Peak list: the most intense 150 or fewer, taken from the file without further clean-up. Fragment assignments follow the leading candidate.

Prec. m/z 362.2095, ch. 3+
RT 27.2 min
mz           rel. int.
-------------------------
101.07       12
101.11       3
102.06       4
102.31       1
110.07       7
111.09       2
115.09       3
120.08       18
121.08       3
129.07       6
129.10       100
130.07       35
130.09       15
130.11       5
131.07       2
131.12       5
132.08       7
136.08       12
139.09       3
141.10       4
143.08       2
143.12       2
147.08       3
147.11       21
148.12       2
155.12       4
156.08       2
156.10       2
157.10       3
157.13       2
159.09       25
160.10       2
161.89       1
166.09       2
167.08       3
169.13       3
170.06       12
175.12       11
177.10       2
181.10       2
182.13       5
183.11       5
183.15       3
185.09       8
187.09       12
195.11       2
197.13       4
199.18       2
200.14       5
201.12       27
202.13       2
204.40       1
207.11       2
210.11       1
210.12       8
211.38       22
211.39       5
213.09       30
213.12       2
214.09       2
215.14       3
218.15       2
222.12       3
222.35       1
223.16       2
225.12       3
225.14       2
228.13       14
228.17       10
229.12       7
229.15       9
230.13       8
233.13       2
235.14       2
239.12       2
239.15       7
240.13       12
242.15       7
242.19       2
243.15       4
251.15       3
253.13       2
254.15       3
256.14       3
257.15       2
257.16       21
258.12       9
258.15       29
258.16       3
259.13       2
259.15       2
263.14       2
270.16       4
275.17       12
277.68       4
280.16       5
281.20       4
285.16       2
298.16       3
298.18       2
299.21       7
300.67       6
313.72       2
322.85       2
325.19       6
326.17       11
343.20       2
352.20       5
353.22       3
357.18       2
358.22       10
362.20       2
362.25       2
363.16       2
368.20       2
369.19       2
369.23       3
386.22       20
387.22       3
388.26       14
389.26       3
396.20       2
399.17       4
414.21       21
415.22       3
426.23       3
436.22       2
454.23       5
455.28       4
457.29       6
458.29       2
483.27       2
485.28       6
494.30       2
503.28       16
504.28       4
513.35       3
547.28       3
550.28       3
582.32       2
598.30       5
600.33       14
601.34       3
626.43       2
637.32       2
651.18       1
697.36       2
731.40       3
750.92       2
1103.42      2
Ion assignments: 147.11 y1 +K | 275.17 y2 +Q | 388.26 y3 +I | 503.28 y4 +D | 600.33 y5 +P | 300.67 y5 2+ | 228.17 b2 +VK | 299.21 b3 +A | 485.28 b4 +W | 243.15 b4 2+ | 697.36 b6 +PD | 129.10 y1-H2O | 130.09 y1-NH3 | 257.16 y2-H2O | 258.15 y2-NH3 | 582.32 y5-H2O | 281.20 b3-H2O | 141.10 b3-H2O 2+ | 457.29 a4 | 326.17 internal-PDI | 357.18 internal-DIQ | 386.22 internal-KAW | 399.17 internal-WPD | 454.23 internal-PDIQ | 483.27 internal-KAWP | 101.07 immonium Q | 101.11 immonium K | 159.09 immonium W | 130.11 y1-H2O isotope | 148.12 y1 isotope | 160.10 immonium W isotope | 259.15 y2-NH3 isotope | 387.22 internal-KAW isotope | 389.26 y3 isotope | 458.29 a4 isotope | 504.28 y4 isotope | 601.34 y5 isotope
Peptide: VKAWPDIQK - 0.99
Elemental formula: C51H81N13O13 | Matched intensity: 42% | Backbone bonds with an ion: 7 of 8 | Precursor neutral mass: 1083.607 Da

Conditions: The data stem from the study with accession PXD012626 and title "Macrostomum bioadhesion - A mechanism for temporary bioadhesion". Sample origin: Macrostomum lignano. Experimental condition: strain: DV1. Protein digestion was performed with trypsin. Fragmentation: HCD; instrument: Q Exactive.